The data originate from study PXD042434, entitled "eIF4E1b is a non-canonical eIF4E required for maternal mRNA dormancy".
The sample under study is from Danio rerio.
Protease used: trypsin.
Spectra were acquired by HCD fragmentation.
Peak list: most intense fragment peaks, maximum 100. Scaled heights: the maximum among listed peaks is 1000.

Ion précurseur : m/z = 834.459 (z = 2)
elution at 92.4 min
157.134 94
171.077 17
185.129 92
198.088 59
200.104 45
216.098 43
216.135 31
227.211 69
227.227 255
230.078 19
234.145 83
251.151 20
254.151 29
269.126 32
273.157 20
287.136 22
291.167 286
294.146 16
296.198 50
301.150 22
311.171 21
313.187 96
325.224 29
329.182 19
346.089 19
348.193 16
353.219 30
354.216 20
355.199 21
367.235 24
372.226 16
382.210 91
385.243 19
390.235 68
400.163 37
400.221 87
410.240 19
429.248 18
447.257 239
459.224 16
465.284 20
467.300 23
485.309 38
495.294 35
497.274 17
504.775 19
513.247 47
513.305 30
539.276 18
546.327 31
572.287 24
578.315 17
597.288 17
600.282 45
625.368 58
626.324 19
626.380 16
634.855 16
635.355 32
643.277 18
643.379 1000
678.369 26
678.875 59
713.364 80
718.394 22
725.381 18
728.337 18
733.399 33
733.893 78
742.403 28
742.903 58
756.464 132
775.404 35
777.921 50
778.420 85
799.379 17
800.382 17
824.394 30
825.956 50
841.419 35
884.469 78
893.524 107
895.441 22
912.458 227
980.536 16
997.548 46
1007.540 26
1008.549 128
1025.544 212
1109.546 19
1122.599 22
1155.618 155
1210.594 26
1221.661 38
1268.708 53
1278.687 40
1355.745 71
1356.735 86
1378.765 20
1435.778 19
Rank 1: LAQSLFDHIPVGVGSK (0.99)
PTMs: none
Calculated monoisotopic mass: 1666.9043 Da
Protein match: RNA-splicing ligase RtcB homolog (rtcb, Q6NZS4)
Location: 143-158
Observed mass: 1666.903 Da
Order taken from the database: S15-K16
Fragment ions: 157.13 -> a2, 185.13 -> b2, 198.09 -> int. QS-H2O, 200.10 -> int. AQ, 216.10 -> int. QS, 216.14 -> y2-H2O, 234.15 -> y2, 251.15 -> int. HI, 254.15 -> int. PVG, 269.13 -> int. AQS-H2O, 273.16 -> y3-H2O, 287.14 -> int. AQS, 291.17 -> y3, 301.15 -> int. GVGS, 311.17 -> int. QSL-H2O, 313.19 -> b3, 329.18 -> int. QSL, 348.19 -> int. SLF, 353.22 -> int. PVGV, 367.24 -> int. IPVG, 372.23 -> y4-H2O, 382.21 -> b4-H2O, 390.24 -> y4, 400.16 -> int. FDH, 400.22 -> b4, 410.24 -> int. PVGVG, 429.25 -> y5-H2O, 447.26 -> y5, 485.31 -> a5, 495.29 -> b5-H2O, 497.27 -> int. PVGVGS, 504.78 -> y10++, 513.25 -> int. LFDH, 513.31 -> b5, 546.33 -> y6, 578.32 -> y11++, 625.37 -> y7-H2O, 634.86 -> y12++, 643.38 -> y7, 678.37 -> y13++, 733.40 -> y14-H2O++, 733.89 -> y14-NH3++, 742.40 -> y14++, 756.46 -> y8, 775.40 -> b7, 777.92 -> y15++, 778.42 -> y15++ 13C, 825.96 -> p-NH3++, 884.47 -> a8, 893.52 -> y9, 895.44 -> b8-NH3, 912.46 -> b8, 997.55 -> a9, 1007.54 -> b9-H2O, 1008.55 -> y10, 1025.54 -> b9, 1122.60 -> b10, 1155.62 -> y11, 1221.66 -> b11, 1268.71 -> y12, 1278.69 -> b12, 1355.75 -> y13